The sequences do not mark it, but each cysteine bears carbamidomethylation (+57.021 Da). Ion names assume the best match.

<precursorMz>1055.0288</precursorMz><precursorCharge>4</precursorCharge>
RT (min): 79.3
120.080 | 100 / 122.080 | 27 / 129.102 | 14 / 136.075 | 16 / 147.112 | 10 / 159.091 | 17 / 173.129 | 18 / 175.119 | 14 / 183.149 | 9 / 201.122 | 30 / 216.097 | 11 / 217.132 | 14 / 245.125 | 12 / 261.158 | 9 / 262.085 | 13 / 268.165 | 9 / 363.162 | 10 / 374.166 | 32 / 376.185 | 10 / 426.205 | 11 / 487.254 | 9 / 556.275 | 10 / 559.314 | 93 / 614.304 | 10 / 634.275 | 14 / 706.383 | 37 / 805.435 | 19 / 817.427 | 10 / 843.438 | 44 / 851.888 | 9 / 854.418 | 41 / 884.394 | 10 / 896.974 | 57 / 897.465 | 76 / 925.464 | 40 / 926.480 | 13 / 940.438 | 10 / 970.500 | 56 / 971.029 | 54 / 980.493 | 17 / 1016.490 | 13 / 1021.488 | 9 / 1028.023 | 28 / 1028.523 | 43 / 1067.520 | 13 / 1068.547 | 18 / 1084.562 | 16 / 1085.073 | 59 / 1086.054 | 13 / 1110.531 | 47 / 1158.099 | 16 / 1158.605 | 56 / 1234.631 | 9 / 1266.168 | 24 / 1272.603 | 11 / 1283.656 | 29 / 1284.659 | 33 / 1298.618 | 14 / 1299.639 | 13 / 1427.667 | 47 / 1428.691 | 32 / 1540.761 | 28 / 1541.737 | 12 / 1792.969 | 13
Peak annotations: 175.12 is y1, 559.31 is y5, 706.38 is y6, 843.44 is y7, 980.49 is y8, 1067.52 is y9, 1792.97 is y16, 896.97 is y16 2+, 970.50 is y17 2+, 1028.02 is y18 2+, 1084.56 is y19 2+, 1158.10 is y20 2+, 201.12 is b2, 925.46 is b8, 1298.62 is b11, 1427.67 is b12, 1540.76 is b13, 245.13 is y2-NH3, 1016.49 is b17-H2O 2+, 173.13 is a2, 216.10 is int NT, 261.16 is int FL, 262.09 is int M[Oxidation]N, 363.16 is int NTF, 374.17 is int EPF, 376.19 is int FLD, 426.21 is int PGDR, 487.25 is int PFEL, 120.08 is Imm-F, 159.09 is Imm-W, 1028.52 is y18 2+ 13C
First choice: LSPGDRIWEPFELM[Oxidation]NTFLDFPSPALFLSHHFPSLSR
P(correct): 90%
Chemical formula: C198H286N48O53S | Precursor error: -0.5 ppm | Cleavages seen: 16 of 35 | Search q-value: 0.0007 | Protein's organism: Arabidopsis thaliana | Observed mass: 4216.086 Da | Residues the ladder does not order: L1-S2, P3-W8, E9-F11, M14-T16, P21-L27, P32-S35

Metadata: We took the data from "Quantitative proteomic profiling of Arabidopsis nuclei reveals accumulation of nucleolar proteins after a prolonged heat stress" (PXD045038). Material from Arabidopsis thaliana was analysed. Experimental condition: strain: Col-0; material: seedling nuclei; time: 15-day-old seedlings; medium: MS medium with 1% sucrose; extract: nuclear protein extract. Digestion of the proteins employed trypsin. Instrument | Q Exactive Plus.